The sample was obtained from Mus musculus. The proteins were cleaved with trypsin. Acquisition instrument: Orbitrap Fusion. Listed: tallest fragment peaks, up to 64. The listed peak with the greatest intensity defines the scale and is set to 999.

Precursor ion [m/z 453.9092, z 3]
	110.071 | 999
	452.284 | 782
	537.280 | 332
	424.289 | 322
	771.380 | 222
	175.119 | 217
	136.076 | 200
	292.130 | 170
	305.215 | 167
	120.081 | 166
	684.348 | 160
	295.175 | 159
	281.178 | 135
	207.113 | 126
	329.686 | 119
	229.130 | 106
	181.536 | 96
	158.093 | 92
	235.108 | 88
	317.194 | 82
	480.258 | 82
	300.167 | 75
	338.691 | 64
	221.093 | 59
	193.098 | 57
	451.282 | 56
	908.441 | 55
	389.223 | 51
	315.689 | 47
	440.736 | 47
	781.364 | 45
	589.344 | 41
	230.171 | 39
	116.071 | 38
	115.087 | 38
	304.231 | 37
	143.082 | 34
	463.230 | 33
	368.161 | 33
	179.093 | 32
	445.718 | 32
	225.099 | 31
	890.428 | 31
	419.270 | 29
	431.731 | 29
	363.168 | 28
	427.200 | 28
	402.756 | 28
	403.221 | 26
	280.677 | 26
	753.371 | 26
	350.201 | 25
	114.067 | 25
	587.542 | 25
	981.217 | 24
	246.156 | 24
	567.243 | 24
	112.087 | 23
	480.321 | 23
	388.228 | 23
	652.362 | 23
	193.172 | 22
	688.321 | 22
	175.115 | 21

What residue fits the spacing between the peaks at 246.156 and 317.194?
Spacing 71.038 -> alanine (A), residue mass 71.037.

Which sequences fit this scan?
[TMTpro]-FHSFGYAAR
Estimated confidence: near certain
Other possibilities: none in contention

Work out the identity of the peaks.
110.071	Imm-H
112.087	Imm-R-NH3
115.087	int(AA-CO)
120.081	Imm-F
136.076	Imm-Y
143.082	int(AA)
158.093	y1-NH3
175.119	y1
193.098	int(GY-CO)
207.113	int(SF-CO)
221.093	int(GY)
225.099	int(HS)
229.130	y2-NH3
235.108	int(SF)
246.156	y2
292.130	int(SFG)
295.175	b2(2+)
300.167	y3-NH3
305.215	whole tag
317.194	y3
329.686	b3-H2O(2+)
338.691	b3(2+)
363.168	int(GYAA)
368.161	int(FGY)
403.221	b4-H2O(2+)
424.289	a1
431.731	b5-H2O(2+)
440.736	b5(2+)
445.718	y8-H2O(2+)
452.284	b1
463.230	y4-NH3
480.258	y4
537.280	y5
589.344	b2
684.348	y6
753.371	y7-H2O
771.380	y7
890.428	y8-H2O
908.441	y8

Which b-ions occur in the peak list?
b1, b2, b3 and b5.

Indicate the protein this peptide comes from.
Heat shock 70 kDa protein 12A (Hspa12a, Q8K0U4), residues 111 to 119.

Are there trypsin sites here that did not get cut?
No, none.

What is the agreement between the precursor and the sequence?
The calculated value is m/z 453.9091, and the resulting error is +0.1 ppm.